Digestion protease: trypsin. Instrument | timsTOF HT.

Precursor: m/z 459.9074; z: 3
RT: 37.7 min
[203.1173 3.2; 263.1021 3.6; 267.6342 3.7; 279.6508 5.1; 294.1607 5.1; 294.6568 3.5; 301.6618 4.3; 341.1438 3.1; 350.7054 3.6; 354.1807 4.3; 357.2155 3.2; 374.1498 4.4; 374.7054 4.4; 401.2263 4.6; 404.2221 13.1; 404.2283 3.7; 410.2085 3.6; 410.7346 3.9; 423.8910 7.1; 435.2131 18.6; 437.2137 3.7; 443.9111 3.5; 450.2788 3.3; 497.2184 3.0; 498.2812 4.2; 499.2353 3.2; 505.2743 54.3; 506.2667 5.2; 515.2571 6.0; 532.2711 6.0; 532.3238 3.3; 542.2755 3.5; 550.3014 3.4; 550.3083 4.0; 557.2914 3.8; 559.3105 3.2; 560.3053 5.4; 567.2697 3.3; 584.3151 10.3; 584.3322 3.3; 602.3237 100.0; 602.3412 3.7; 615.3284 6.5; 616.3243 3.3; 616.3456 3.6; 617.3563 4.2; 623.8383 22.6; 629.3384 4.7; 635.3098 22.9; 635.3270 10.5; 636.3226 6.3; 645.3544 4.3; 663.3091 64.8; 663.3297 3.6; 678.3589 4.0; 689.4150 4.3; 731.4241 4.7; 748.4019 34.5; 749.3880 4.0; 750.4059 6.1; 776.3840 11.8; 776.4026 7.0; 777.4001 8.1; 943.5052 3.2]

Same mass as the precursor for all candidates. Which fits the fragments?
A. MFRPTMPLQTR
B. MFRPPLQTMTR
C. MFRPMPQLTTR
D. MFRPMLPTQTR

MFRPMLPTQTR, option D. The b and y ions that match come to 6 for A, 7 for B, 6 for C and 11 for D.

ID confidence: almost certain
Fragment matches: y_5 at 602.3237; b_5 at 663.3091; y_4 at 505.2743; a_6 at 748.4019; a_5 at 635.3098; y_10^2+ at 623.8383; b_3 at 435.2131; y_3 at 404.2221; y_5-H2O at 584.3151; b_6 at 776.4026; y_10-NH3^2+ at 615.3284; b_4 at 532.2711; int(FRP) at 401.2263; y_5^2+ at 301.6618; int(RPML) at 498.2812; y_9^2+ at 550.3083; y_8 at 943.5052